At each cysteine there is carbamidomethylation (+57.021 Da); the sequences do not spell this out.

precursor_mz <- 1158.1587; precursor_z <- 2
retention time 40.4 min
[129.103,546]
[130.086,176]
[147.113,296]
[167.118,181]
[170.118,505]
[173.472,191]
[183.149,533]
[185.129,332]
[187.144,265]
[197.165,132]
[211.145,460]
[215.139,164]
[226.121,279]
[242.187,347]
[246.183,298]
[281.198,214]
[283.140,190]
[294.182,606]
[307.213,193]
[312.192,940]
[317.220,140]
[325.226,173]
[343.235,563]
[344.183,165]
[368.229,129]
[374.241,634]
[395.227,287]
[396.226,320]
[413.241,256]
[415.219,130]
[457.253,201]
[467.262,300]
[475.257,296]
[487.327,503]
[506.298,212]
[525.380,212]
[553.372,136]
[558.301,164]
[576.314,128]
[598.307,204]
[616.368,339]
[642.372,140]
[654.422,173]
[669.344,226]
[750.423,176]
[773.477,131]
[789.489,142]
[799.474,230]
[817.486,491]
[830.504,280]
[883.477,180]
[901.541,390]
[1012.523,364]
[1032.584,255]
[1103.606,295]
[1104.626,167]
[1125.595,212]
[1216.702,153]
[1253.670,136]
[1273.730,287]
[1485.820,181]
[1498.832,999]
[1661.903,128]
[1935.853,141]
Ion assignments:
m/z 147.113: y1 +K
m/z 246.183: y2 +V
m/z 317.220: y3 +A
m/z 374.241: y4 +G
m/z 487.327: y5 +I
m/z 616.368: y6 +E
m/z 830.504: y7 +K[hydroxyisobutyryl]
m/z 901.541: y8 +A
m/z 1032.584: y9 +M
m/z 1103.606: y10 +A
m/z 1216.702: y11 +L
m/z 1273.730: y12 +G
m/z 1498.832: y14 +PQ
m/z 1661.903: y15 +Y
m/z 242.187: b2 +KL
m/z 343.235: b3 +T
m/z 553.372: b5 +PI
m/z 654.422: b6 +T
m/z 817.486: b7 +Y
m/z 642.372: b12^2
m/z 1485.820: b14 +MA
m/z 129.103: y1-H2O
m/z 130.086: y1-NH3
m/z 325.226: b3-H2O
m/z 799.474: b7-H2O
m/z 525.380: a5
m/z 789.489: a7
m/z 183.149: internal PI-CO
m/z 185.129: internal LA
m/z 187.144: internal LT-CO
m/z 211.145: internal PI
m/z 215.139: internal LT
m/z 226.121: internal PQ
m/z 283.140: internal PQG
m/z 294.182: internal LTP-H2O
m/z 312.192: internal LTP
m/z 344.183: internal K[hydroxyisobutyryl]E
m/z 396.226: internal PQGL
m/z 413.241: internal TPIT
m/z 415.219: internal AK[hydroxyisobutyryl]E
m/z 467.262: internal PQGLA
m/z 475.257: internal PITY
m/z 598.307: internal PQGLAM
Proposed peptide: KLTPITYPQGLAMAK[hydroxyisobutyryl]EIGAVK (prob. 90%)
PTMs: hydroxyisobutyrylation on K15 | Elemental formula: C106H179N25O30S | Calculated mass: 2314.2970 Da | Error: +2.5 ppm | Share of listed intensity explained: 77% | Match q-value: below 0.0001 | Protein: Ras-related C3 botulinum toxin substrate 1 (Rac1, P63001) | Protein's organism: Mus musculus | Residues whose order the peaks leave open: K1-L2, P4-I5, P8-Q9

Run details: The analysed material came from Mus musculus. Peptides were produced with trypsin as the protease. Instrument used: Q Exactive Plus. Fragmentation used: HCD.